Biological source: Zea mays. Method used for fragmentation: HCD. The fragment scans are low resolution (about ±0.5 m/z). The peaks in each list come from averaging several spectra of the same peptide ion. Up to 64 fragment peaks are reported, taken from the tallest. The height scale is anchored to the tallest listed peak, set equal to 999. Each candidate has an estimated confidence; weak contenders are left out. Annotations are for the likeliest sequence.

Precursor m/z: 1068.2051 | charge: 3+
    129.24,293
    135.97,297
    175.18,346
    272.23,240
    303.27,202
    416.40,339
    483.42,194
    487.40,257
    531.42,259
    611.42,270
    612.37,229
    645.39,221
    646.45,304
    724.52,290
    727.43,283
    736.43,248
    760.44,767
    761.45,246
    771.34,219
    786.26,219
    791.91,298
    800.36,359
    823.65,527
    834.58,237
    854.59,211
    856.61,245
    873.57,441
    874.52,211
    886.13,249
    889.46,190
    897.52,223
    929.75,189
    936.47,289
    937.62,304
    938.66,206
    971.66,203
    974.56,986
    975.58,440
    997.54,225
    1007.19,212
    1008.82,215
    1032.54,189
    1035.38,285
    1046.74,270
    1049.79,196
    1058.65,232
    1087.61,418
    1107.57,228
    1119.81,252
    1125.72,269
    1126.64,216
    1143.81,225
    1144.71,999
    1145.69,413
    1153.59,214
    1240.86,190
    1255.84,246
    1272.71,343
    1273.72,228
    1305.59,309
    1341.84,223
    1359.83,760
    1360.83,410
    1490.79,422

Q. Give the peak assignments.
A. 1144.71 [y10], 974.56 [y8], 760.44 [y6], 1359.83 [y12], 823.65 [b7], 873.57 [y7], 975.58 [y8 isotope], 1490.79 [y13], 1087.61 [y9], 1145.69 [y10 isotope], 800.36 [b14++], 175.18 [y1], 1272.71 [y11], 416.40 [y3], 646.45 [y5], 937.62 [b8], 724.52 [b6], 611.42 [b5], 1125.72 [b10], 531.42 [y4], 761.45 [y6 isotope], 1058.65 [b19++], 1273.72 [y11 isotope], 1341.84 [b12], 874.52 [y7 isotope], 938.66 [b8 isotope], 303.27 [y2], 1049.79 [b19-H2O++], 483.42 [b4]

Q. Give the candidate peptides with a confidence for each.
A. QRVVQLVNSTTDEELMSQGLTLNDDLQR - 0.99

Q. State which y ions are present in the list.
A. y1, y2, y3, y4, y5, y6, y7, y8, y9, y10, y11, y12 and y13.

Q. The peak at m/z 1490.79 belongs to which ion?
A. The ion y13 gives the peak at m/z 1490.79; it corresponds to the last 13 residues (MSQGLTLNDDLQR), charge 1+.

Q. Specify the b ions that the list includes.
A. b4, b5, b6, b7, b8, b10, b12, b14 and b19.